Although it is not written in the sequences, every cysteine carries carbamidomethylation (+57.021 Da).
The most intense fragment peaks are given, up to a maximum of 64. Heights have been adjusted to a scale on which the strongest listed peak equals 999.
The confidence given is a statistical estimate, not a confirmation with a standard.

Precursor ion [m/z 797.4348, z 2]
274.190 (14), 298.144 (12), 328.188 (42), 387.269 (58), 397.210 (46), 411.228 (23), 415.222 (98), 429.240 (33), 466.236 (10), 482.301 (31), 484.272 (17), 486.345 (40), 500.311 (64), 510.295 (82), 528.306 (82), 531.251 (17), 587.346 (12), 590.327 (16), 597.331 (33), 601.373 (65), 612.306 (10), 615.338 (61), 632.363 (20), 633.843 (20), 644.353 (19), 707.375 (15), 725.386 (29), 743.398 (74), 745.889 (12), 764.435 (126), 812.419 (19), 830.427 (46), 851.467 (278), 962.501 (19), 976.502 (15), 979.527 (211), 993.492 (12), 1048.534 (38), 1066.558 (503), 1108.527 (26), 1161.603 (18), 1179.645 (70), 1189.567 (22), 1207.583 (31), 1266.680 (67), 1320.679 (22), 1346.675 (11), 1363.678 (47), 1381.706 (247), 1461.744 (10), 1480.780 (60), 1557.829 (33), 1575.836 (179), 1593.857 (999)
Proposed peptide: LVDSLSQSYDVIVR
Probability correct: 99%
PTMs: none
Monoisotopic mass: 1592.8410 Da
Error: +8.8 ppm
Explained intensity: 86%
Bonds covered: 12 of 13
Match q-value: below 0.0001
Precursor neutral mass: 1592.855 Da
Residues the ladder does not order: V13-R14
Assignments: [(1593.857, "parent"), (1066.558, "y9"), (851.467, "y7"), (1381.706, "y12"), (979.527, "y8"), (764.435, "y6"), (415.222, "b4"), (528.306, "b5"), (510.295, "b5-H2O"), (743.398, "b7"), (1179.645, "y10"), (1266.680, "y11"), (601.373, "y5"), (500.311, "a5"), (615.338, "b6"), (1480.780, "y13"), (387.269, "y3"), (397.210, "b4-H2O"), (830.427, "b8"), (328.188, "b3"), (486.345, "y4"), (597.331, "b6-H2O"), (1207.583, "b11"), (725.386, "b7-H2O"), (1108.527, "b10"), (1320.679, "b12"), (633.843, "y11^2+"), (812.419, "b8-H2O"), (962.501, "y8-NH3"), (590.327, "y10^2+"), (274.190, "y2"), (993.492, "b9"), (587.346, "a6")]

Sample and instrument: The sample was taken from Phytophthora nicotianae. Recorded for this sample: material: zoospore flagella membrane fraction; time: zoospore stage; medium: V8 liquid medium, then 2% water agar for 7 days, zoospores released in water; extract: membrane-enriched (Mem-PER), SDS-PAGE gel band in-gel tryptic digest. Digestion enzyme: trypsin. Data acquired on timsTOF Pro.